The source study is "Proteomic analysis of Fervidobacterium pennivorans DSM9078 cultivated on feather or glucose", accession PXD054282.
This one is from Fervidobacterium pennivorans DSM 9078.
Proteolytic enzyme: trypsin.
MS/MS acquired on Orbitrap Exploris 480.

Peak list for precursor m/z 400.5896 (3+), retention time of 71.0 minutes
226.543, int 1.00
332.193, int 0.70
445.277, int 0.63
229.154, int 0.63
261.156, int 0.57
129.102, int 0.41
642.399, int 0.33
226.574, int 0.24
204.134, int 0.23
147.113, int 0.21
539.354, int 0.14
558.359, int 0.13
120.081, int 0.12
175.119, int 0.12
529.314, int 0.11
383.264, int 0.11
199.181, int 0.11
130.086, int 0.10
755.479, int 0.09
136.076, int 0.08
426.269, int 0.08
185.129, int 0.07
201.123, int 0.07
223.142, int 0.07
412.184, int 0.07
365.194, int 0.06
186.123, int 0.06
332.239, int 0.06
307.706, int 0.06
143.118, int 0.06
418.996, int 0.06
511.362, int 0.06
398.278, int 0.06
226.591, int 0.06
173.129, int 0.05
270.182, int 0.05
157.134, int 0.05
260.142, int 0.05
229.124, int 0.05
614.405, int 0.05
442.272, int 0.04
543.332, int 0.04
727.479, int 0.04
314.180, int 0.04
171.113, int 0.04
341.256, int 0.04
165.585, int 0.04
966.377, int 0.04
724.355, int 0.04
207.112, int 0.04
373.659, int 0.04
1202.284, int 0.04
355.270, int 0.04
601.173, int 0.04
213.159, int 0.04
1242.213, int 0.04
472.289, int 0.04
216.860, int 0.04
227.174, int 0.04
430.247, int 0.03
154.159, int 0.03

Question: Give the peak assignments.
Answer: y1 (147.113), y2 (204.134), y3 (261.156), y4 (332.193), y5 (445.277), y5++ (223.142), y6 (558.359), b2 (260.142), b4 (472.289), b5 (529.314), b6 (642.399), b7 (755.479), y1-H2O (129.102), y1-NH3 (130.086), y2-H2O (186.123), y4-H2O (314.180), b8-NH3++ (426.269), a6 (614.405), internal LG-CO (143.118), internal LA-CO (157.134), internal LG (171.113), internal LA (185.129), internal LI-CO (199.181), internal VL (213.159), internal LI (227.174), internal VLG (270.182), internal KVL (341.256), internal VLGL (383.264), internal KVLG (398.278)

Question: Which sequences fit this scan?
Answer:
  MKVLGLILAGGK (very strong)

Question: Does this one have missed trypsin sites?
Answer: Yes, 1; the enzyme did not cut after K2.

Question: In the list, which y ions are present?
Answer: y1, y2, y3, y4, y5 and y6.